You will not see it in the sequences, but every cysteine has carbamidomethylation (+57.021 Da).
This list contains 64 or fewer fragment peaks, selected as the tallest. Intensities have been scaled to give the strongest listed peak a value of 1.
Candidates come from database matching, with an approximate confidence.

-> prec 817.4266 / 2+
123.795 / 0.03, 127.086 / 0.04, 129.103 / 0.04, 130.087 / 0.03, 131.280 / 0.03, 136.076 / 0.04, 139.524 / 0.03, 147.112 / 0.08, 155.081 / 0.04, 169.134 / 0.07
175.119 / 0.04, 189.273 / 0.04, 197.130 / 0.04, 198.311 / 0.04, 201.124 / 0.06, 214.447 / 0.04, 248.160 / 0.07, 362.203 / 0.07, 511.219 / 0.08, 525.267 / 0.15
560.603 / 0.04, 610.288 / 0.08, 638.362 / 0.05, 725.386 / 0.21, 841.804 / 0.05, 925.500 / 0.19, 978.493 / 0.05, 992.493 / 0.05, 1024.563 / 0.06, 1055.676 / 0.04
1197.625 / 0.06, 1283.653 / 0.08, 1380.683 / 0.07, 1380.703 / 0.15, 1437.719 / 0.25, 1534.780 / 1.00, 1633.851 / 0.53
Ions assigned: {"127.086": "int. PG-CO", "129.103": "y1-H2O", "130.087": "y1-NH3", "136.076": "immonium Y", "147.112": "y1", "155.081": "int. PG", "169.134": "a2", "197.130": "b2", "201.124": "int. SL", "248.160": "y2", "362.203": "y3", "511.219": "int. PGPSGD", "525.267": "y4", "610.288": "b7", "638.362": "y5", "725.386": "y6", "925.500": "y8", "978.493": "b11-H2O", "1024.563": "y9", "1283.653": "y12", "1380.703": "y13", "1437.719": "y14", "1534.780": "y15", "1633.851": "precursor"}
First choice: VPGPSGDVSLSIYNTK - 0.99
Modifications: none
Formula: C72H116N18O25
Bond coverage: 12 of 15
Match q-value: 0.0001
Taxon: Trichoplusia ni
Residues whose order the peaks leave open: S5-D7, S9-L10

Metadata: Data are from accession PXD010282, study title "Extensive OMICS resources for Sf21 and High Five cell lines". Organisms in this study: Spodoptera frugiperda and Trichoplusia ni. Recorded for this sample: strain: High Five; material: cells; extract: tryptic peptides, high pH reversed-phase prefractionated; method: MaxQuant Andromeda peak list, HCD FTMS. Digestion enzyme: trypsin. Fragments with a clear isotope pattern were recalculated as singly charged ions.